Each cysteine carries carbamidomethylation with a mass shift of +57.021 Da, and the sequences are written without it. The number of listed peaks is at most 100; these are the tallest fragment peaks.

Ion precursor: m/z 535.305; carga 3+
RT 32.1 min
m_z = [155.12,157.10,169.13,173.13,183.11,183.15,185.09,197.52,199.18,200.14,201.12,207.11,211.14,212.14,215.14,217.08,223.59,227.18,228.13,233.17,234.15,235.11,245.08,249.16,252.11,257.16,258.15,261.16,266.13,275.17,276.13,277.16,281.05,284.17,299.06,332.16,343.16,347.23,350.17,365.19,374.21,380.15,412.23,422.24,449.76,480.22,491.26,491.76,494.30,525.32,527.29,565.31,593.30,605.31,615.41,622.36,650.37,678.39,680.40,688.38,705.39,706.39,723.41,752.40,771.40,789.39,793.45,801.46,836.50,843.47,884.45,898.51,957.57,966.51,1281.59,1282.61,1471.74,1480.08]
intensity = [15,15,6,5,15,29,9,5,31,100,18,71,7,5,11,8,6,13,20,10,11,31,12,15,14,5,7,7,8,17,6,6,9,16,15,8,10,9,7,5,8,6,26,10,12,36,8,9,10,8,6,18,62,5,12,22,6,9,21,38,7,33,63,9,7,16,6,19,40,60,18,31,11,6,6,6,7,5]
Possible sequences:
#1 HNIDLLPIYIHGAK, 99%
Formula: C75H118N20O19
Calculated mass: 1602.8882 Da
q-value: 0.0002
Neutral mass: 1602.893 Da
Peak assignments:
200.14 → y(2)-H2O
201.12 → y(2)-NH3
252.11 → b(2)
257.16 → y(3)-H2O
258.15 → y(3)-NH3
266.13 → internal HGA
275.17 → y(3)
365.19 → b(3)
374.21 → internal PIY
412.23 → y(4)
449.76 → y(8)^2+
480.22 → b(4)
525.32 → y(5)
565.31 → a(5)
593.30 → b(5)
678.39 → a(6)
688.38 → y(6)
706.39 → b(6)
801.46 → y(7)
898.51 → y(8)

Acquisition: The study characterises S-adenosylmethionine synthetase (PfSAMS) of Plasmodium falciparum with a conditional knockdown and proximity-dependent biotin identification (BioID). Parasite lines expressing PfSAMS fused to GFP-BirA were biotin-labelled, and biotinylated proteins from schizonts or gametocytes were enriched on streptavidin and compared with controls to define the PfSAMS interaction network. Biotin labelling (50 µM); streptavidin bead enrichment; SP3 tryptic digestion; nanoLC on HSS-T3 C18 with a 40-min gradient; Orbitrap Exploris 480 positive-mode DDA Top10; label-free quantification in MaxQuant; three technical replicates. The sample: organism: Plasmodium falciparum; strain: NF54; extract: streptavidin pull-down of biotinylated proteins; method: nanoLC-MS/MS Orbitrap Exploris 480 DDA positive mode. The peptides come from proteins digested with trypsin. Method used for fragmentation: HCD.